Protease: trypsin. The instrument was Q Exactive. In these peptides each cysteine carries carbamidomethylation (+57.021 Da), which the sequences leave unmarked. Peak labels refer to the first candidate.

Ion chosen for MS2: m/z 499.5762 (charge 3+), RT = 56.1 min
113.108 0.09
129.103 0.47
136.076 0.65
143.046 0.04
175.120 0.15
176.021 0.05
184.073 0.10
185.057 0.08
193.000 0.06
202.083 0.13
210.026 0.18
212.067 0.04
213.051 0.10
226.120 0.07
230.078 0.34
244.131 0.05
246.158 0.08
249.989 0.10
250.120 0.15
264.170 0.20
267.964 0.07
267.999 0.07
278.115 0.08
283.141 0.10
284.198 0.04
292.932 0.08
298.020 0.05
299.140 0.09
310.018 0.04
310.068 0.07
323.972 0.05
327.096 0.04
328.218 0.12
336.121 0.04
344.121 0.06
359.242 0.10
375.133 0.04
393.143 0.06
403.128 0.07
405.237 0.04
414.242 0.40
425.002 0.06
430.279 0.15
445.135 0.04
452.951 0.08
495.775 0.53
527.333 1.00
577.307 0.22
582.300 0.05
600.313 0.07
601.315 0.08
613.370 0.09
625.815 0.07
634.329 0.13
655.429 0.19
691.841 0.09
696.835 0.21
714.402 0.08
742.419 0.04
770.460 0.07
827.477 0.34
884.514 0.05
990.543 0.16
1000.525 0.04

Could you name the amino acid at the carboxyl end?
Residue: arginine (R).

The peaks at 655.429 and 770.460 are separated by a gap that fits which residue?
The match is aspartate (D): gap 115.031, residue mass 115.027.

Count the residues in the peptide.
Peptide length = 13 residues.

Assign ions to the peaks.
y_1 +R 175.12; y_2 +A 246.16; y_3 +L 359.24; y_4 +A 430.28; y_5 +P 527.33; y_5^2 264.17; y_6 +K 655.43; y_6^2 328.22; y_7 +D 770.46; y_8 +G 827.48; y_8^2 414.24; y_9 +Y 990.54; y_9^2 495.78; y_10^2 +Y 577.31; y_11^2 +N 634.33; y_12^2 +D 691.84; b_2 +ND 230.08; b_3 +N 344.12; y_8-18^2 405.24; y_11-17^2 625.82; b_2-18 212.07; b_2-17 213.05; b_3-17 327.10; a_2 202.08; int(DK) 244.13; int(NY-28) 250.12; int(NY) 278.12; int(YGD) 336.12; int(DNY) 393.14; immonium Y 136.08

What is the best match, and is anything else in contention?
NDNYYGDKPALAR, probability 0.99

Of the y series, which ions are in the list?
y1, y2, y3, y4, y5, y6, y7, y8, y9, y10, y11 and y12.

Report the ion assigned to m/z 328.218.
m/z 328.218 is due to y_6^2, that is, the last 6 residues (KPALAR), charge 2+.

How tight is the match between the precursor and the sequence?
Error +0.8 ppm vs. calculated m/z 499.5758.

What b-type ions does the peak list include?
b2 and b3.